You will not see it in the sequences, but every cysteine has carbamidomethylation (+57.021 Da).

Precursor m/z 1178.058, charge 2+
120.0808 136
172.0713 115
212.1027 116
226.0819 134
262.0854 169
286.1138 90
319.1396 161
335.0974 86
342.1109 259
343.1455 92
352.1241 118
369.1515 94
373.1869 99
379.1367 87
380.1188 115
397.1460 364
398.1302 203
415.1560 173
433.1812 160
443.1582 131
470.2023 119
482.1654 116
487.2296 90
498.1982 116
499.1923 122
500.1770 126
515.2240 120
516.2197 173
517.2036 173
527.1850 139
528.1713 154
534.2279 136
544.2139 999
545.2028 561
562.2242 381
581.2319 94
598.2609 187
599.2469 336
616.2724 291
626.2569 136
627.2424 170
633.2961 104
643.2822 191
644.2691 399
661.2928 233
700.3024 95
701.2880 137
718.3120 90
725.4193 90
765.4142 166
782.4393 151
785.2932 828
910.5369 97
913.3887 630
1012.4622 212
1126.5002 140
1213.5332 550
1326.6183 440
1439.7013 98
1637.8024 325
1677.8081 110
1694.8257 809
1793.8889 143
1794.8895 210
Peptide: ENGNFVGPTIISNVKPNMTCY
Estimated confidence: 0.99
Explained intensity: 74%
Backbone bonds with an ion: 13 of 20
Taxon: Homo sapiens
Neutral mass: 2354.101 Da
Order not fixed by the main ion series: E1-N4, P8-T9, P16-M18, C20-Y21
Assigned peaks:
544.2139	b5-H2O
785.2932	y6
1694.8257	y15
913.3887	y7
545.2028	b5-NH3
1213.5332	y10
1326.6183	y11
644.2691	b6-NH3
562.2242	b5
397.1460	b4-H2O
1637.8024	y14
342.1109	y2
661.2928	b6
1012.4622	y8
1794.8895	y16 M+1
398.1302	b4-NH3
643.2822	b6-H2O
598.2609	y10-H2O²⁺
415.1560	b4
262.0854	int TC
319.1396	int GNF
433.1812	int NGNF
1793.8889	y16
1126.5002	y9
701.2880	b7-NH3
120.0808	F immonium
534.2279	a5
226.0819	b2-H2O
443.1582	y3
212.1027	int PN
172.0713	int NG
1677.8081	y15-NH3
633.2961	a6
1439.7013	y12
700.3024	b7-H2O
343.1455	int PNM
718.3120	b7
286.1138	int NGN

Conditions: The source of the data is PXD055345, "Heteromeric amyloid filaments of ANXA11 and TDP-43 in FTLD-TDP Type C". organism=Homo sapiens. Recorded for this sample: material: prefrontal cortex, sarkosyl-insoluble filament extract; clinical group: FTLD-TDP type C; extract: sarkosyl-insoluble, chymotrypsin digest; fraction: 2. The proteins had been digested by chymotrypsin. The peptide ions were fragmented by HCD; the mass spectrometer was Q Exactive Plus.